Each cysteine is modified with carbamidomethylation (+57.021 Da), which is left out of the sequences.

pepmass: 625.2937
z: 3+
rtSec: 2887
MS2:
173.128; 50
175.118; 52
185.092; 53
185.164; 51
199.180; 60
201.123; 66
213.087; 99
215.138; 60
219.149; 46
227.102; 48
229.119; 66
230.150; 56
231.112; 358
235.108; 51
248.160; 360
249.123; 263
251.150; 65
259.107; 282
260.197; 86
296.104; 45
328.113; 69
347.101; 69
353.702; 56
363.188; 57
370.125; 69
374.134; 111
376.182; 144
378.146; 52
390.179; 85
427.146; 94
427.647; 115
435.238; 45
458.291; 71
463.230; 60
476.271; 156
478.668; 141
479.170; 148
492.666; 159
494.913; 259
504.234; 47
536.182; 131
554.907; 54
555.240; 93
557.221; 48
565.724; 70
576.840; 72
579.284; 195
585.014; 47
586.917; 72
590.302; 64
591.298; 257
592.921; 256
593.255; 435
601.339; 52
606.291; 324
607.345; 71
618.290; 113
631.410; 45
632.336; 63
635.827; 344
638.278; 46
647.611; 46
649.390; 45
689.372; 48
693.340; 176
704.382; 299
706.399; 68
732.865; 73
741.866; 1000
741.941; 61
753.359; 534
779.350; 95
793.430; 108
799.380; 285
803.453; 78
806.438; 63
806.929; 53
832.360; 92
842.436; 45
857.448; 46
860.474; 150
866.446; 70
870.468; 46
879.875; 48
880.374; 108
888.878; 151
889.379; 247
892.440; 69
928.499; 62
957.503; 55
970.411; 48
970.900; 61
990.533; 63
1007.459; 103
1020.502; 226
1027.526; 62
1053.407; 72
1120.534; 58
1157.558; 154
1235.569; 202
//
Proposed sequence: EFDPDIHCGVIDLDTK
Estimated probability: 99%
Mods: only the fixed ones; Elemental formula: C81H124N20O29S; Theoretical neutral mass: 1872.8564 Da; Mass error: +1.5 ppm; Matched intensity: 40%; Bonds covered: 13 of 15; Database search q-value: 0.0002; Species: Homo sapiens; Observed mass: 1872.859 Da; Residues whose order the peaks leave open: E1-F2, T15-K16
Labelled peaks: y(2)-18 230.15, y(2) 248.16, a(2) 249.12, b(2)-18 259.11, int. DPD 328.11, y(3) 363.19, b(3)-18 374.13, int. PDIH 463.23, y(4) 476.27, y(13)^3+ 494.91, y(10)^2+ 579.28, y(5) 591.30, y(11)^2+ 635.83, y(12)^2+ 693.34, y(6) 704.38, y(13)-18^2+ 732.87, y(13)^2+ 741.87, y(14)^2+ 799.38, y(7) 803.45, y(8) 860.47, y(9) 1020.50, b(9)-18 1053.41, y(10) 1157.56

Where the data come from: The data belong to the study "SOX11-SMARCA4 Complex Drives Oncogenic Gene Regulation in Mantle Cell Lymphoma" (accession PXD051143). The analysed material came from Homo sapiens. Sample details: strain: JVM2; material: nuclear protein extract; genotype: BioID2-SOX11 fusion; treatment: doxycycline 0.1 ug/mL and biotin 50 uM; time: 24 h; extract: streptavidin pull-down of biotinylated proteins. Peptides were generated by digestion with trypsin. Spectra were acquired by HCD fragmentation; the instrument was Orbitrap Fusion Lumos.